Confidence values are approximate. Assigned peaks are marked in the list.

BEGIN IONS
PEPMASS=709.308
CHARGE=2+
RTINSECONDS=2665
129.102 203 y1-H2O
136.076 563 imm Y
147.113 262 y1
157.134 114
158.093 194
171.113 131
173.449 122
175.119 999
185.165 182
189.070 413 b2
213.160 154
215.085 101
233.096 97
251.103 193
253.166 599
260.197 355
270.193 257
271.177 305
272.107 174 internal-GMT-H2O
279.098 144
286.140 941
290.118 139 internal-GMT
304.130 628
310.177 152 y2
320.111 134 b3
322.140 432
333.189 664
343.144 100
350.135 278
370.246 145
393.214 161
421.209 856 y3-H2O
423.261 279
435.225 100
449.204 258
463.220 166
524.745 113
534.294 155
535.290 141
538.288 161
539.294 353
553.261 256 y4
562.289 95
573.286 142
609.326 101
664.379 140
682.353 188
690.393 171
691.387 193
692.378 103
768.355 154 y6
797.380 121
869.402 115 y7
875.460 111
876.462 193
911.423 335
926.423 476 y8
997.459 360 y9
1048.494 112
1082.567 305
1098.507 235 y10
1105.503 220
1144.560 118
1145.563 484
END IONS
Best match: MGMTAGTSQNEYK
Match confidence: high
Modifications: none | Molecular formula: C57H92N16O22S2 | Backbone bonds with an ion: 9 of 12 | Protein: Sialic acid-binding periplasmic protein SiaP (siaP, D5RBC6) | Position in protein: 29-41 | Precursor neutral mass: 1416.601 Da
Probably co-isolated: ALQGHNDFSSVSR (2+, m/z 709.35): y1 175.12, y6 682.35, y7 797.38, y8 911.42, y10 1105.50

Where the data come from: Sampled organism(s): Fusobacterium nucleatum subsp. nucleatum ATCC 23726. Sample conditions: strain: ATCC 23726; material: cells; genome: NZ_CP028109.1. Peptides were generated by digestion with trypsin. Instrument = Orbitrap Fusion; fragmentation = HCD.